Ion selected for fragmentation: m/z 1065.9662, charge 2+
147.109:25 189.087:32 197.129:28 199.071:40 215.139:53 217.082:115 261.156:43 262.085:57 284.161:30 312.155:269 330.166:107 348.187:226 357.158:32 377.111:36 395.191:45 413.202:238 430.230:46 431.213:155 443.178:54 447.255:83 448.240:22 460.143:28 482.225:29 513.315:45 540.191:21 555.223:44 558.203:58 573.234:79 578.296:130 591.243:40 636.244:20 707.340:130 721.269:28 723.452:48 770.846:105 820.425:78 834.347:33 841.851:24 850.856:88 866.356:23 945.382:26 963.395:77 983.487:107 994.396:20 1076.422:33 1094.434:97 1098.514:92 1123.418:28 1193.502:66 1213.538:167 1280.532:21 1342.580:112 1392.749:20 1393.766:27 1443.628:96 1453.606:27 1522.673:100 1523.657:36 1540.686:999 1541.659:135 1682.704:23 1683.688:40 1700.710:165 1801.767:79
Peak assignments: {"1540.69": "y13", "312.16": "b3-H2O", "413.20": "b4-H2O", "348.19": "y3", "1213.54": "y10", "1700.71": "y14", "431.21": "b4", "707.34": "y6", "578.30": "y5", "217.08": "b2", "1342.58": "y11", "330.17": "b3", "983.49": "y8", "770.85": "y13(2+)", "1522.67": "y13-H2O", "1443.63": "y12", "1098.51": "y9", "850.86": "y14(2+)", "447.26": "y4", "573.23": "b5-H2O", "1801.77": "y15", "820.43": "y7", "558.20": "internal PTEDD", "262.09": "internal TC(cam)", "443.18": "internal PTED", "215.14": "internal TL", "430.23": "y4-NH3", "261.16": "y2", "1683.69": "y14-NH3", "199.07": "b2-H2O", "591.24": "b5", "1523.66": "y13-NH3", "189.09": "a2", "721.27": "internal PTEDDY", "197.13": "internal TL-H2O", "841.85": "y14-H2O(2+)", "1682.70": "y14-H2O"}
Ranked matches:
- DTLTC(cam)PTEDDYLEMVSNK (99%)
Chemical formula: C88H139N21O36S2; Mass error: +2.1 ppm; Share of listed intensity explained: 80%; From protein: Uncharacterized protein (SMACR_06570, A0A8S8ZS39); Protein positions: 278-295; Organism: Sordaria macrospora; Residues the ladder does not order: D1-T2, N17-K18

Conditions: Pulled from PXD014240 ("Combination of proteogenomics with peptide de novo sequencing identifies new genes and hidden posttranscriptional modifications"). Sampled organism(s): Sordaria macrospora. Sample conditions: strain: R19027 (wild type); genotype: wild type; genome: PRJNA391581; material: mycelium; time: 7 days; medium: BMM liquid medium; method: trypsin digestion, pH 8. enzyme=trypsin.